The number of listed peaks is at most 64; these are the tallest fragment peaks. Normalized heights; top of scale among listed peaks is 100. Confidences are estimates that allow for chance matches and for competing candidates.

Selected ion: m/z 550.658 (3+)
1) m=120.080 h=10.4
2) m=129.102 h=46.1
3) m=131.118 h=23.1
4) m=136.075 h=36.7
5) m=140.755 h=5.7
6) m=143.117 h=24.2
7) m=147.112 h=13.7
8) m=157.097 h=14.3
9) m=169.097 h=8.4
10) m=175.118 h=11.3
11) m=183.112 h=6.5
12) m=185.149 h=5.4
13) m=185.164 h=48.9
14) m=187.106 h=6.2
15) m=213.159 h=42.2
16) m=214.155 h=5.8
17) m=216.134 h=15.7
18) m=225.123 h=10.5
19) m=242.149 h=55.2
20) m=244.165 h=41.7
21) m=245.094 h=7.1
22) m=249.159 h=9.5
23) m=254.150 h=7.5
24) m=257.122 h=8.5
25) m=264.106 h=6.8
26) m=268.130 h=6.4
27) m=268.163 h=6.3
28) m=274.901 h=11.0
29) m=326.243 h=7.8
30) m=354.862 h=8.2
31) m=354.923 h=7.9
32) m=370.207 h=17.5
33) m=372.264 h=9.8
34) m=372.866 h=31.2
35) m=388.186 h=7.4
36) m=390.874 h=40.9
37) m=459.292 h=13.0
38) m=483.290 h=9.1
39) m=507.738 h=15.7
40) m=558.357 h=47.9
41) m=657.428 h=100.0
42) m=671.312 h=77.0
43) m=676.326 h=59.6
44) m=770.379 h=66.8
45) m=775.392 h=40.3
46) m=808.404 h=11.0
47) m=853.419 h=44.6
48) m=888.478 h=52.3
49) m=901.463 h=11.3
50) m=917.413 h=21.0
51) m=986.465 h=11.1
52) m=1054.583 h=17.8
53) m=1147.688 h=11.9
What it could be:
1. IQQLIDNPAVVSKPK 0.99
Theoretical neutral mass: 1648.9512 Da
Matched intensity: 31%
From protein: BZIP domain-containing protein (GSPATT00018120001, A0DL86)
Residues: 102-116
Taxon: Paramecium tetraurelia
Residues whose order the peaks leave open: I1-Q2, D6-A9, S12-K13
Peaks accounted for: y1-H2O (129.102), y1 (147.112), a2 (214.155), b2-NH3 (225.123), b2 (242.149), y2 (244.165), internal PAV (268.163), b3 (370.207), y4 (459.292), b4 (483.290), y5 (558.357), y6 (657.428), y10 (1054.583)

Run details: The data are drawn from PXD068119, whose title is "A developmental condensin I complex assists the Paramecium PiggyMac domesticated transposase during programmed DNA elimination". This one is from Paramecium tetraurelia. Proteolysis was carried out with trypsin. The instrument was timsTOF Pro 2.